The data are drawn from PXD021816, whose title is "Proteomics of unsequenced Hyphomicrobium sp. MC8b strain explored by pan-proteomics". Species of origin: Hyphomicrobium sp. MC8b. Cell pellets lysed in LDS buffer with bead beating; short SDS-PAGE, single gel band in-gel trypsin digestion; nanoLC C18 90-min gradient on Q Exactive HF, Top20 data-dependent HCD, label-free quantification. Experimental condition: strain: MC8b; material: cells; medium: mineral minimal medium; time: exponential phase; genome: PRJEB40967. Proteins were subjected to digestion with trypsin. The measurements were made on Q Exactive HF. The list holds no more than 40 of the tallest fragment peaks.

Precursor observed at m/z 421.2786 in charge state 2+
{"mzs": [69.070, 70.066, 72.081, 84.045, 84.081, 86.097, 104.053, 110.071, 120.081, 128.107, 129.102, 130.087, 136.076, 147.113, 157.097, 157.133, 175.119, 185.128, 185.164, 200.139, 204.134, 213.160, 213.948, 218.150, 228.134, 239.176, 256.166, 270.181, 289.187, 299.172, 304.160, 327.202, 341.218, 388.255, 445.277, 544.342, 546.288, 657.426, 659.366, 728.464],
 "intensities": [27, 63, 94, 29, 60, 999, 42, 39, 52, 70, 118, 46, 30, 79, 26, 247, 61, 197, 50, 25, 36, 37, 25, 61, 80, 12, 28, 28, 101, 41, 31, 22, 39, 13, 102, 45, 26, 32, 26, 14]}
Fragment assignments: y1+ +K = 147.113, y2+ +A = 218.150, y3+ +A = 289.187, y4+ +V = 388.255, y5+ +G = 445.277, y6+ +V = 544.342, y7+ +L = 657.426, y8+ +A = 728.464, b2+ +IA = 185.128, y1-H2O+ = 129.102, y1-NH3+ = 130.087, y2-H2O+ = 200.139, a2+ = 157.133, VG internal = 157.097, LV-CO internal = 185.164, LV internal = 213.160, GVA internal = 228.134, VGV internal = 256.166, LVG internal = 270.181, GVAA internal = 299.172, VGVA internal = 327.202, ALVG internal = 341.218, imm V = 72.081, imm K-NH3 = 84.081, imm L/I = 86.097
Possible identities:
1) IALVGVAAK: near certain
Calculated monoisotopic mass: 840.5433 Da
Bonds covered: 8 of 8
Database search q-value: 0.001